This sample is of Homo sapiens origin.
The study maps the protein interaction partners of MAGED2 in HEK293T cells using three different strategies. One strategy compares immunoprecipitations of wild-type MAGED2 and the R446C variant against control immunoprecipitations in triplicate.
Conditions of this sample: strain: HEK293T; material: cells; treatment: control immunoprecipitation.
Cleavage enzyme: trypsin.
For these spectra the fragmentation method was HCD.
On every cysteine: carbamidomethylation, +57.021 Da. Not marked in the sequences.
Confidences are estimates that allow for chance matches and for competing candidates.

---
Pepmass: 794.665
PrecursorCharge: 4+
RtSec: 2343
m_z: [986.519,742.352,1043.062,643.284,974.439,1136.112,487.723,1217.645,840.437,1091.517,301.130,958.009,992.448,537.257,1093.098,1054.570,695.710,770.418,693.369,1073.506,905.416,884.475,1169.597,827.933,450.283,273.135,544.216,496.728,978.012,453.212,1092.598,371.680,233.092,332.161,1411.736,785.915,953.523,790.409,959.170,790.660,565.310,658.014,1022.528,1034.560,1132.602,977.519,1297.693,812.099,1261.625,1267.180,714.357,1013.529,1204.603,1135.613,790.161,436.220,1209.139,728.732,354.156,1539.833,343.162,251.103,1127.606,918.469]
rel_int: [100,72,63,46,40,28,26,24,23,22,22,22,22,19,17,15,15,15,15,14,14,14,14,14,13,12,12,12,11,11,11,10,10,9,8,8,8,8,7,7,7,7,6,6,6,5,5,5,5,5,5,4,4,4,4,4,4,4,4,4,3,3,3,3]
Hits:
* HYAGDVVYSVIGFIDKNKDTLFQDFKR - almost certain
Elemental formula: C147H219N37O42 | Share of listed intensity explained: 95% | Backbone bonds with an ion: 22 of 26 | Protein: Unconventional myosin-Id (MYO1D, O94832) | Order not shown by the fragments: A3-D5, F25-R27
Explained peaks: 450.283 [y3]; 565.310 [y4]; 693.369 [y5]; 840.437 [y6]; 953.523 [y7]; 1054.570 [y8]; 1169.597 [y9]; 1297.693 [y10]; 1411.736 [y11]; 1539.833 [y12]; 770.418 [y12²⁺]; 827.933 [y13²⁺]; 884.475 [y14²⁺]; 958.009 [y15²⁺]; 986.519 [y16²⁺]; 658.014 [y16³⁺]; 1043.062 [y17²⁺]; 695.710 [y17³⁺]; 1092.598 [y18²⁺]; 728.732 [y18³⁺]; 1136.112 [y19²⁺]; 1217.645 [y20²⁺]; 812.099 [y20³⁺]; 1267.180 [y21²⁺]; 959.170 [y25³⁺]; 1013.529 [y26³⁺]; 301.130 [b2]; 544.216 [b5]; 643.284 [b6]; 742.352 [b7]; 371.680 [b7²⁺]; 905.416 [b8]; 453.212 [b8²⁺]; 992.448 [b9]; 496.728 [b9²⁺]; 1091.517 [b10]; 1204.603 [b11]; 1261.625 [b12]; 977.519 [y16-H2O²⁺]; 978.012 [y16-NH3²⁺]; 1127.606 [y19-NH3²⁺]; 1209.139 [y20-NH3²⁺]; 354.156 [b3-H2O]; 974.439 [b9-H2O]; 487.723 [b9-H2O²⁺]; 1073.506 [b10-H2O]; 537.257 [b10-H2O²⁺]; 273.135 [a2]; 714.357 [a7]; 790.161 [p-H2O⁴⁺]; 790.409 [p-NH3⁴⁺]; 233.092 [int(YS-H2O)]; 251.103 [int(YS)]; 343.162 [int(AGDV)]; 790.660 [p-NH3⁴⁺ isotope]; 1093.098 [y18²⁺ isotope]